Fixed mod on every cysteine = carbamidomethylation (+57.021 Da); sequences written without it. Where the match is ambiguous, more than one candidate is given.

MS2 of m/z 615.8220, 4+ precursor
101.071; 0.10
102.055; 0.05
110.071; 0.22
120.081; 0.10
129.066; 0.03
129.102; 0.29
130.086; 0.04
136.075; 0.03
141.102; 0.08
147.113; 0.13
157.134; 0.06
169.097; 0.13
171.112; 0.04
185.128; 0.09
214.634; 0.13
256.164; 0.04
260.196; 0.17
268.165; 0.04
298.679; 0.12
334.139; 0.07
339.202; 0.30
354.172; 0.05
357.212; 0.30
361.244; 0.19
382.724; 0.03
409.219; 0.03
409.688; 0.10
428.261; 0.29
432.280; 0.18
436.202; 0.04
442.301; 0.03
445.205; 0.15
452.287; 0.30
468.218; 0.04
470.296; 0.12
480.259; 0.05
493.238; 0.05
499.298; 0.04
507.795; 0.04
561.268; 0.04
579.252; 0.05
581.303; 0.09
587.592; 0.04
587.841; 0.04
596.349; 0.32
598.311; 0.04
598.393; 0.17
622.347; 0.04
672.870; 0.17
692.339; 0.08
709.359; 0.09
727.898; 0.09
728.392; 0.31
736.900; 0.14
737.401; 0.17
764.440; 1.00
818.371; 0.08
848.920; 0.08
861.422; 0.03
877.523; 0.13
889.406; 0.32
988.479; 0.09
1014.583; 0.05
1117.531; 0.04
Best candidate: KSPTM(ox)EQAVQTASAHLPAPAPVGR
Est. probability: 99%
Mods: oxidation on M5; Precursor mass error: -0.1 ppm; Bonds covered: 12 of 23; Order taken from the database: K1-M5, E6-Q7, A12-A14, P17-A18, P21-R24
Peak assignments: 764.440 y8+, 596.349 y6+, 889.406 b8+, 728.392 y15-NH3++, 428.261 y4+, 110.071 immonium H, 672.870 y14++, 737.401 y15++ iso1, 445.205 b8++, 736.900 y15++, 877.523 y9+, 169.097 PA internal, 214.634 y4++, 298.679 y6++, 101.071 immonium Q, 409.688 b7++, 727.898 y15-H2O++, 988.479 b9+, 141.102 PA-CO internal, 818.371 b7+, 848.920 b16++, 102.055 immonium E, 1014.583 y10+, 499.298 y5+, 268.165 APV internal, 436.202 b8-H2O++, 507.795 y10++, 561.268 b5+, 622.347 y13++, 171.112 AV internal, 382.724 y8++, 409.219 SAHL internal

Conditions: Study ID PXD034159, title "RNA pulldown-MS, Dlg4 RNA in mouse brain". The analysed material came from Mus musculus. Proteolysis was carried out with trypsin. Tandem mass spectra were obtained on Q Exactive HF.